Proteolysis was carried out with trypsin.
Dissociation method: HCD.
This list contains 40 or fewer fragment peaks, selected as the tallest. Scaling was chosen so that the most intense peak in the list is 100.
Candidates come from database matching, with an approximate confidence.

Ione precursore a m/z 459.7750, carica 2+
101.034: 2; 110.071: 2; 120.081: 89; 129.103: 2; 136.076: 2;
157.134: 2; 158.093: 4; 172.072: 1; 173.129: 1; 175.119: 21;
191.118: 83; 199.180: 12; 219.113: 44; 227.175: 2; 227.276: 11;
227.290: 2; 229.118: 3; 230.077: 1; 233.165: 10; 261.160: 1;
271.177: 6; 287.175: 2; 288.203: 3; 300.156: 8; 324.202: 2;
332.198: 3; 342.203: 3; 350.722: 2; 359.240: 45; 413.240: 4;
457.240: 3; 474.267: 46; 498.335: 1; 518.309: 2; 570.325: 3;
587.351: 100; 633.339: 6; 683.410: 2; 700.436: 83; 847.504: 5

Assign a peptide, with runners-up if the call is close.
AFILDALR (confidence 0.99)

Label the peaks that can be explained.
120.081: imm F | 158.093: y1-NH3 | 175.119: y1 | 191.118: a2 | 199.180: internal IL-CO | 219.113: b2 | 227.175: internal IL | 229.118: internal LD | 233.165: internal FI-CO | 261.160: internal FI | 271.177: y2-NH3 | 288.203: y2 | 300.156: internal LDA | 332.198: b3 | 342.203: internal ILD | 350.722: y6 2+ | 359.240: y3 | 413.240: internal ILDA | 457.240: y4-NH3 | 474.267: y4 | 570.325: y5-NH3 | 587.351: y5 | 683.410: y6-NH3 | 700.436: y6 | 847.504: y7